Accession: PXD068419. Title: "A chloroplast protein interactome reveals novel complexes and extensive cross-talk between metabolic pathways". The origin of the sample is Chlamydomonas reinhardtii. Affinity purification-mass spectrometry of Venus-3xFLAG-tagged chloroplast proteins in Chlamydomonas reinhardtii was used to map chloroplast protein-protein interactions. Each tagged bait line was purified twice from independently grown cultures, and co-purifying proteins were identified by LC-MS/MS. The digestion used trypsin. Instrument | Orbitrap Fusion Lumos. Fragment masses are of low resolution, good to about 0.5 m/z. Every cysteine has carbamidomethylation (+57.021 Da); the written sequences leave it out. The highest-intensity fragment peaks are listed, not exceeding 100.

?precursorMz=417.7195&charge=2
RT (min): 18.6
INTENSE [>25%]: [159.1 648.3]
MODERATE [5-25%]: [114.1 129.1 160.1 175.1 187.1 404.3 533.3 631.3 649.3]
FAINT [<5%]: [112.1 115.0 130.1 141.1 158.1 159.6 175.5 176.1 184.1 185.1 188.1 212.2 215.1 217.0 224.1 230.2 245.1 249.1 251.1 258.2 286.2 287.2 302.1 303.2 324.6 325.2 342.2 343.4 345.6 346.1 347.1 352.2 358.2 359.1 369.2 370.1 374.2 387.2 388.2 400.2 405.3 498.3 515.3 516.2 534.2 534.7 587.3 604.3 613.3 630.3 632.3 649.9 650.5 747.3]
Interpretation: SVDETKR (confidence 99%)
Molecular formula: C33H59N11O14 | Calculated monoisotopic mass: 833.4243 Da | Mass error: +0.2 ppm | Matched intensity: 73% | Order taken from the database: S1-V2
Peak labels: a_2 159.1; y_5 648.3; y_1 175.1; y_4 533.3; y_5 iso1 649.3; y_3 404.3; b_2 187.1; y_5-NH3 631.3; y_4 iso1 534.2; y_2-NH3 286.2; y_3-NH3 387.2; y_2 303.2; y_4-NH3 516.2; y_4-H2O 515.3; y_5-H2O 630.3; y_3 iso1 405.3; y_5(2+) 324.6; y_3-NH3 iso1 388.2